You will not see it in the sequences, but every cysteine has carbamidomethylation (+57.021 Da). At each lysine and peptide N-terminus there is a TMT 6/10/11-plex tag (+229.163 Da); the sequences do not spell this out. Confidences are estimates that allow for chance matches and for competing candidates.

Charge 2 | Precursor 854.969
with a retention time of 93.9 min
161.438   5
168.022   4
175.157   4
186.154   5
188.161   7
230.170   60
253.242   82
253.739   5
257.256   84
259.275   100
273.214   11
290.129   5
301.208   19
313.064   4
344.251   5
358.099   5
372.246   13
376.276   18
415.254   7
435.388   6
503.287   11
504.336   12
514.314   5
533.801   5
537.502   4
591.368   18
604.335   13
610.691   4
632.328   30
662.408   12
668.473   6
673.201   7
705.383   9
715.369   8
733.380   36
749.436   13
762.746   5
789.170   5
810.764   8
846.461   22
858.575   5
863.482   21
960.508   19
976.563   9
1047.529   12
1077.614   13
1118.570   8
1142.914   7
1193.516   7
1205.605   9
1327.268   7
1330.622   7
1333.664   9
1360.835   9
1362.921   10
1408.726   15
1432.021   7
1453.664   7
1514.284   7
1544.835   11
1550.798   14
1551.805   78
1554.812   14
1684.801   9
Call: AAMETINSASQK (prob. 50%); or AAMETLNSASQK (prob. 50%)
The I/L forms fit the peaks equally well.
Fragment annotation for the leading candidate: 230.170 tag ion, 273.214 a1, 301.208 b1, 344.251 a2, 372.246 b2, 376.276 y1, 503.287 b3, 504.336 y2, 591.368 y3, 604.335 a4, 632.328 b4, 662.408 y4, 705.383 a5, 715.369 b5-H2O, 733.380 b5, 749.436 y5, 846.461 b6, 863.482 y6, 960.508 b7, 976.563 y7, 1047.529 b8, 1077.614 y8, 1118.570 b9, 1205.605 b10, 1333.664 b11, 1408.726 y11

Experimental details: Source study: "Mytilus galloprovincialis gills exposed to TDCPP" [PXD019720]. The sample was taken from Mytilus galloprovincialis. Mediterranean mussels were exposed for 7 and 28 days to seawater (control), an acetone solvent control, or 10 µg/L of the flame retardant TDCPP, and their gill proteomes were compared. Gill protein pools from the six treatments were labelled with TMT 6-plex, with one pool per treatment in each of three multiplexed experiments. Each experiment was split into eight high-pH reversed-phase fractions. Sample details: run type: fraction series; material: gills; mixed conditions: control, solvent control (acetone) and TDCPP 10 µg/L at 7 and 28 days; extract: high pH reversed-phase peptide fraction; fraction: fraction 5. Protein digestion was performed with trypsin. Data were collected on LTQ Orbitrap Elite.